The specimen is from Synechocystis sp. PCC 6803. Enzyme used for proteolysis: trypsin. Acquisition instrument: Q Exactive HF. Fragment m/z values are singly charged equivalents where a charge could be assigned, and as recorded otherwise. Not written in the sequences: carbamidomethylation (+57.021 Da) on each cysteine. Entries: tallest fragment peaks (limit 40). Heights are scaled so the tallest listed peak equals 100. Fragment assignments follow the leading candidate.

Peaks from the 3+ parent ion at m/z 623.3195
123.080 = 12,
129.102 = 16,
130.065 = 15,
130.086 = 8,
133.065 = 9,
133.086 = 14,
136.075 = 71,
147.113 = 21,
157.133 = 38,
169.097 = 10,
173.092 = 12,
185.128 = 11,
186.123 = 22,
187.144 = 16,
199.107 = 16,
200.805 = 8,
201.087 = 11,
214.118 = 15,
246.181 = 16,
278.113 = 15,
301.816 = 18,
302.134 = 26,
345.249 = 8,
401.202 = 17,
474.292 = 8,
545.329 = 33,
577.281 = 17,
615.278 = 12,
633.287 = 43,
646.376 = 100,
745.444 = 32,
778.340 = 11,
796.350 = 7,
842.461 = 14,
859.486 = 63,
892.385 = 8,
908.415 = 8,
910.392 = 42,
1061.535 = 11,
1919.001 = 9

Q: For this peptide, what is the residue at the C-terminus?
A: The residue is lysine (K).

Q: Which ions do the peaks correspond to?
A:
mz,ion
147.113,y1+ +K
246.181,y2+ +V
345.249,y3+ +V
474.292,y4+ +E
545.329,y5+ +A
646.376,y6+ +T
745.444,y7+ +V
859.486,y8+ +N
199.107,b2+ +TP
633.287,b6+
796.350,b7+ +Y
910.392,b8+ +N
129.102,y1-H2O+
130.086,y1-NH3+
842.461,y8-NH3+
615.278,b6-H2O+
778.340,b7-H2O+
892.385,b8-H2O+
169.097,int PA
173.092,int TA
186.123,int NV-CO
201.087,int AE
214.118,int NV
278.113,int YN
302.134,int TAE
401.202,int VTAE
136.075,immonium Y

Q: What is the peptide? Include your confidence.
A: TPASFEYNVNVTAEVVK (0.99)

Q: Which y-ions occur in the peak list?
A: y1, y2, y3, y4, y5, y6, y7 and y8.

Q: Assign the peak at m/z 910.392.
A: That peak, m/z 910.392, is b8+: the first 8 residues (TPASFEYN), charge 1+.

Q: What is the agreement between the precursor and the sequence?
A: Expected m/z 623.3194; deviation +0.2 ppm.

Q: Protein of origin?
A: Fructose-bisphosphate aldolase class 2 (fbaA, Q55664), residues 114 to 130.